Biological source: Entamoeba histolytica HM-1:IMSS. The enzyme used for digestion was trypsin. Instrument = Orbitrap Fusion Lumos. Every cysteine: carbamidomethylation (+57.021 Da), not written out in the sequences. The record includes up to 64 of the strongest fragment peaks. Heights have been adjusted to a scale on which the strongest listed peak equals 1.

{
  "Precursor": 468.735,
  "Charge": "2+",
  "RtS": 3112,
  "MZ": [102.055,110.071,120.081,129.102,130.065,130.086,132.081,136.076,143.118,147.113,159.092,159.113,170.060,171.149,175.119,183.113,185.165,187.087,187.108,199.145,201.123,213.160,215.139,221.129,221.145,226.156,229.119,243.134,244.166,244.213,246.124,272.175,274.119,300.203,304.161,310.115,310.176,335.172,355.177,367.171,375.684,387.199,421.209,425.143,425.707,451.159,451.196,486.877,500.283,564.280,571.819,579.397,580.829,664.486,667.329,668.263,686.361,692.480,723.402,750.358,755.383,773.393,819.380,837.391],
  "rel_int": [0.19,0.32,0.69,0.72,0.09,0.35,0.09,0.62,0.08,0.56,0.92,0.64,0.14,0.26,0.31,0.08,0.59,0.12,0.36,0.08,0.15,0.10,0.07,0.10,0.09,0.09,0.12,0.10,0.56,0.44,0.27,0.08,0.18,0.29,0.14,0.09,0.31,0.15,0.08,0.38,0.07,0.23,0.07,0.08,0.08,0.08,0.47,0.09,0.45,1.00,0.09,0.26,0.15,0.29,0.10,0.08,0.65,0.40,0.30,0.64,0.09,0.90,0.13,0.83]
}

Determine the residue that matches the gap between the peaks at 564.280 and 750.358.
The spacing comes out at 186.078. That corresponds to tryptophan (W), residue mass 186.079.

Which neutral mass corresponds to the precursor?
A neutral mass of 935.455 Da follows from (m/z − 1.00728) × 2.

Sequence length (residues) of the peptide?
Residue count: 7.

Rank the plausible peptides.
{"VSWLM[Oxidation]ER": "very strong"}

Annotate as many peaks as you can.
y4 = 564.280, immonium W = 159.092, y6-CH4SO = 773.393, y6 = 837.391, y5-CH4SO = 686.361, a2 = 159.113, y5 = 750.358, y3 = 451.196, y4-CH4SO = 500.283, y5-NH3²⁺ = 367.171, b2 = 187.108, y1 = 175.119, y3-CH4SO = 387.199, immonium E = 102.055, y2 = 304.161, y6-H2O = 819.380, b3-H2O = 355.177, y5²⁺ = 375.684